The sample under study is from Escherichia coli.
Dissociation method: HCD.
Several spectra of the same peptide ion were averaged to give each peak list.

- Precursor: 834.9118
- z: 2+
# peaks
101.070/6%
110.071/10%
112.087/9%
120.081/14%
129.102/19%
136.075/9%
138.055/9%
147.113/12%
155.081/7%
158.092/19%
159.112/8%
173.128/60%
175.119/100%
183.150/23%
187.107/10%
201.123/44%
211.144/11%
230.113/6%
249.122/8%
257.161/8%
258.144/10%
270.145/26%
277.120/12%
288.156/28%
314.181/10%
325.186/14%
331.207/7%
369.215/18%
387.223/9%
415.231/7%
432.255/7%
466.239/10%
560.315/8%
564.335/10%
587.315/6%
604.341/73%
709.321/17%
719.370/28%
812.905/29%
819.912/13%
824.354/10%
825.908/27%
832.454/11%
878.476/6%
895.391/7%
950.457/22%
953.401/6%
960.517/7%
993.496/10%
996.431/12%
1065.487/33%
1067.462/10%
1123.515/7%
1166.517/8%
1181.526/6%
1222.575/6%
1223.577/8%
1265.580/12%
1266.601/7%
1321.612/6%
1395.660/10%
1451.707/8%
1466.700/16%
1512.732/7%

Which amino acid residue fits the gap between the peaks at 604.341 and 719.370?
A residue mass of 115.027, that of aspartate (D), matches the observed gap of 115.029.

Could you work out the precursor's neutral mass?
M = (m/z − 1.00728) × 2 = 1667.809 Da.

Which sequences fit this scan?
SISVVVNNDDATTGVR plus a sodium ion in place of a proton (+21.982 Da), site not determined [0.99]

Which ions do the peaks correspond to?
imm R-NH3 112.087, y1-NH3+ 158.092, internal SV-CO 159.112, a2+ 173.128, y1+ 175.119, internal SV 187.107, b2+ 201.123, y2-NH3+ 257.161, internal TGV 258.144, b3-H2O+ 270.145, b3+ 288.156, y3-NH3+ 314.181, y3+ 331.207, b4-H2O+ 369.215, b4+ 387.223, y4-NH3+ 415.231, y4+ 432.255, y6-NH3+ 587.315, y6+ 604.341, y7+ 719.370, parent-H2O++ 825.908, b9+ 950.457, y9-NH3+ 953.401, b10+ 1065.487, y11-NH3+ 1166.517, y12-NH3+ 1265.580, y12-NH3+ iso1 1266.601